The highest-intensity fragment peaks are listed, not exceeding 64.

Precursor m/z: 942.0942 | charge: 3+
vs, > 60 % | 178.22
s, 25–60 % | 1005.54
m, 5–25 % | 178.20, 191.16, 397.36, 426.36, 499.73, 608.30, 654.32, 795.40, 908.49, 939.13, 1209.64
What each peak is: 795.40 y6 | 908.49 y7 | 1005.54 y8 | 1209.64 y10
Top hit: NMYQC[Carbamidomethyl]QMGK[GG]QTMGFPLLTYQDR (0.60)
Precursor neutral mass: 2823.261 Da

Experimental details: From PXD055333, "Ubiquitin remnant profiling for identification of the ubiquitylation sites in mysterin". Derived from Homo sapiens. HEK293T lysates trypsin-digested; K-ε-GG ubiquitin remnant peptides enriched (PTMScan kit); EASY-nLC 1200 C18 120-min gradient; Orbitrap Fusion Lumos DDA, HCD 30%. Sample details: strain: HEK293T; material: cells; genotype: mysterin RING finger mutant (H4014N) overexpression; extract: K-ε-GG ubiquitin remnant peptide enrichment. Digestion of the proteins employed trypsin. Instrument: Orbitrap Fusion Lumos; fragmentation: HCD.